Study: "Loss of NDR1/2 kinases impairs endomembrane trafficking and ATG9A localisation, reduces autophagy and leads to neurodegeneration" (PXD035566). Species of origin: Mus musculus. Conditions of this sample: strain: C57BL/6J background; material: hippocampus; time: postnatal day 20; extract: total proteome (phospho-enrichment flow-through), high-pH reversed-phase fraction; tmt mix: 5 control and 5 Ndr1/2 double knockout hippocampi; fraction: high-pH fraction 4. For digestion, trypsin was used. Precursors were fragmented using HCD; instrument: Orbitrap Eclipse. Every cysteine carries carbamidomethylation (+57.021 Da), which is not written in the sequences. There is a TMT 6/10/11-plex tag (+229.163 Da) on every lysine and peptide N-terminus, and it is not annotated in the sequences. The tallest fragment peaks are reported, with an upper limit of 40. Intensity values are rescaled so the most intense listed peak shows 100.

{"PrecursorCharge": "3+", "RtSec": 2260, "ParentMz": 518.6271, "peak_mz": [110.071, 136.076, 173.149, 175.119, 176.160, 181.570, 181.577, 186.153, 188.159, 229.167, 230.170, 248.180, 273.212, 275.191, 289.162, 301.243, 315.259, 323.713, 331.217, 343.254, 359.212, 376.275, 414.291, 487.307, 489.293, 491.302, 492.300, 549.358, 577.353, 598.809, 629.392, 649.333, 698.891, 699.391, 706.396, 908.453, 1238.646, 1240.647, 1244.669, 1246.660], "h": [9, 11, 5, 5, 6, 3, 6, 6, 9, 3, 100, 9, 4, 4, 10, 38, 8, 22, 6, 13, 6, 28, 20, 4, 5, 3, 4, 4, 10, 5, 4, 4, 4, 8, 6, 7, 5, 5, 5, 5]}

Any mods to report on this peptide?
Negative.

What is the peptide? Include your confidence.
LAYESDNRK
How sure: 0.99

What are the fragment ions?
- 230.170: whole tag
- 376.275: y1+
- 323.713: y3++
- 414.291: b2+
- 343.254: b1+
- 136.076: Imm-Y
- 577.353: b3+
- 315.259: a1+
- 908.453: b6+
- 706.396: b4+
- 629.392: y3-NH3+
- 549.358: a3+